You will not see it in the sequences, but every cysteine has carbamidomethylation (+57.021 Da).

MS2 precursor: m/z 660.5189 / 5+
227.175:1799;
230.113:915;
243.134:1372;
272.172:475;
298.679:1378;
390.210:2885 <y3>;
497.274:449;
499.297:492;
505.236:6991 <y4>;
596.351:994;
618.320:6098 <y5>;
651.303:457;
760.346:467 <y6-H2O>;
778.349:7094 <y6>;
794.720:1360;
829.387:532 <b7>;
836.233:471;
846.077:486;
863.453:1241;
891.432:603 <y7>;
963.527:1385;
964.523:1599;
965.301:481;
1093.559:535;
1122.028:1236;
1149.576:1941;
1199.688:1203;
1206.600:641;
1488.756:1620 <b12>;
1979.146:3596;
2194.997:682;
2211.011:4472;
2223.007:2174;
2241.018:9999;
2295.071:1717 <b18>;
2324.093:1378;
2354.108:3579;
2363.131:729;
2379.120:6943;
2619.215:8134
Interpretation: HSTIFENLANK[Hex]ADRDQYELLCLDNTR
Match confidence: speculative, 25%
Alternative assignments: anything else - fair, 75%

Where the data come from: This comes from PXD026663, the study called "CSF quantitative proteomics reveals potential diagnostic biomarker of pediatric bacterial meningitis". The origin of the sample is Homo sapiens. Conditions of this sample: material: cerebrospinal fluid. Digestion: trypsin. Tandem mass spectra were obtained on Q Exactive. Charge deconvolution was applied to those fragments whose charge was readable.